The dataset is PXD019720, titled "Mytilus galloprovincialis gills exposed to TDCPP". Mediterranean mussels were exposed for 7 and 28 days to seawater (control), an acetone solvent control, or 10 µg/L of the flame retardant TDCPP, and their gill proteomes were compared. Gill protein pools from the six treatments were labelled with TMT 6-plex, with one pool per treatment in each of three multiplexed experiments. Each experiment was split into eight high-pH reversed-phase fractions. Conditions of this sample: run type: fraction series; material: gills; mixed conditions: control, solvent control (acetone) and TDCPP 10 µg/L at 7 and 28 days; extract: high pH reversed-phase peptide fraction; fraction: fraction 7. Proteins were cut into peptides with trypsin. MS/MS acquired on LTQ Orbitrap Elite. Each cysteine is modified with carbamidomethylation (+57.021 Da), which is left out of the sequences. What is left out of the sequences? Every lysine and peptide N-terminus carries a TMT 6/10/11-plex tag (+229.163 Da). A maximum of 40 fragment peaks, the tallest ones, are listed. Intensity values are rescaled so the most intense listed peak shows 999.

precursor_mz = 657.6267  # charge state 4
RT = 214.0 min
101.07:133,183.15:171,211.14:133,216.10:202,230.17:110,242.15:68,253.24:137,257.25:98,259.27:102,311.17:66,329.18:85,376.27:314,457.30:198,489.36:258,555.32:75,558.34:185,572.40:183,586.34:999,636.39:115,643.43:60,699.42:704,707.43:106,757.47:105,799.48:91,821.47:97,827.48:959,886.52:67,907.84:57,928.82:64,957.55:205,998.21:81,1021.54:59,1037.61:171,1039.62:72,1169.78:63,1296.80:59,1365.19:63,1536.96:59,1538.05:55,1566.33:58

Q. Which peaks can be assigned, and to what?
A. Q immonium = 101.07, internal-PL-CO = 183.15, internal-PL = 211.14, internal-SQ = 216.10, intact tag = 230.17, internal-LQ = 242.15, internal-ISQ-H2O = 311.17, internal-ISQ = 329.18, y1 = 376.27, b2 = 457.30, y2 = 489.36, a3 = 558.34, y3-CH4SO = 572.40, b3 = 586.34, y3 = 636.39, y4-CH4SO = 643.43, b4 = 699.42, y4 = 707.43, y5-CH4SO = 757.47, a5 = 799.48, y5 = 821.47, b5 = 827.48, y6-CH4SO = 886.52, y7-CH4SO = 957.55, y7 = 1021.54, b7 = 1037.61

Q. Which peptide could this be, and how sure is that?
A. {"LNELQPLISQLQAENAM[Oxidation]LK": "99%"}